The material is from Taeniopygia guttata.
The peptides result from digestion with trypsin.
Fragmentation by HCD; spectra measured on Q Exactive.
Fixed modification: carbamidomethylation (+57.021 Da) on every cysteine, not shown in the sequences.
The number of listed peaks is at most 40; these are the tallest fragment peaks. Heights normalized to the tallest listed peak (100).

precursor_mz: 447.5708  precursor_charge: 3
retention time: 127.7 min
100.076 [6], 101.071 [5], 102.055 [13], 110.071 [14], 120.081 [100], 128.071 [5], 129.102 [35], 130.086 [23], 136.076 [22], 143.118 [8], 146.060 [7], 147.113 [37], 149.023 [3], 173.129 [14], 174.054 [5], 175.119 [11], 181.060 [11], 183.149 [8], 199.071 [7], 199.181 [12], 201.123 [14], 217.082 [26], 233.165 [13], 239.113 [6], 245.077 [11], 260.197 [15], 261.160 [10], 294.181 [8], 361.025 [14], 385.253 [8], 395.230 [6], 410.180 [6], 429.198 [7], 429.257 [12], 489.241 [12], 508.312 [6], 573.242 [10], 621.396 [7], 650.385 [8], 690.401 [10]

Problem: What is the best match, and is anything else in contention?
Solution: THGNYFLLTFK
Match confidence: confident

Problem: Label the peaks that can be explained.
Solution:
Imm-H	110.071
Imm-F	120.081
y1-H2O	129.102
y1-NH3	130.086
Imm-Y	136.076
y1	147.113
int. FL-CO	233.165
b2	239.113
int. FL	261.160
y2	294.181
y3	395.230
b4	410.180
y4	508.312
b5	573.242
y5	621.396

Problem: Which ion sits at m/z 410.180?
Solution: The peak at m/z 410.180 is b4: the first 4 residues (THGN), charge 1+.

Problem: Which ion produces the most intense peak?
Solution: m/z 120.081 is assigned as Imm-F, that is, the immonium ion of phenylalanine.